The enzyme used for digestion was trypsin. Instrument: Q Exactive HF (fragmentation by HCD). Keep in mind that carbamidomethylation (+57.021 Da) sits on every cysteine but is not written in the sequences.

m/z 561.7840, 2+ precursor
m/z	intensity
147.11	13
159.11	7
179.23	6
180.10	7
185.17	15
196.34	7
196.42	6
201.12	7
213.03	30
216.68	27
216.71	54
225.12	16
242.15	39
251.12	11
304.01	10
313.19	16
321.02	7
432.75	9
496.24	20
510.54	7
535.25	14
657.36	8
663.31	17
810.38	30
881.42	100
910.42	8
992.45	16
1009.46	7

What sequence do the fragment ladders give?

Precursor neutral mass is 1121.553 Da (m/z 561.7840, charge state 2+).

The y series goes from the C-terminus, and its starting value is water plus a proton (19.018):
y1 147.11: +128.09 = K
y ion 535.25: +388.14 = a gap that this step does not resolve
y ion 663.31: +128.06 = Q
y ion 810.38: +147.07 = F
y ion 881.42: +71.04 = A
y ion 1009.46: +128.04 = Q
Intact peptide (MH+) less the final y ion: 113.10 = L/I

The b ions, taken from the N-terminus, build up from a proton (1.007):
b2 242.15: +241.14 = tentatively L/I + Q, order unknown
b3 313.19: +71.04 = A

The steps fix LQAFQ{388.14}K, where a mass stands for residues that they leave open. L = Leu or Ile.

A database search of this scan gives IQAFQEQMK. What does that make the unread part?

388.14 Da is EQM, whose residues add up to 388.142.
Total: 1121.554 Da calculated, 1121.553 Da from the precursor.

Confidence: almost certain
Interpreted peaks: [(147.11, "y1"), (535.25, "y4"), (663.31, "y5"), (810.38, "y6"), (881.42, "y7"), (1009.46, "y8"), (242.15, "b2"), (313.19, "b3"), (992.45, "y8-NH3"), (496.24, "y8-H2O²⁺"), (225.12, "b2-NH3")]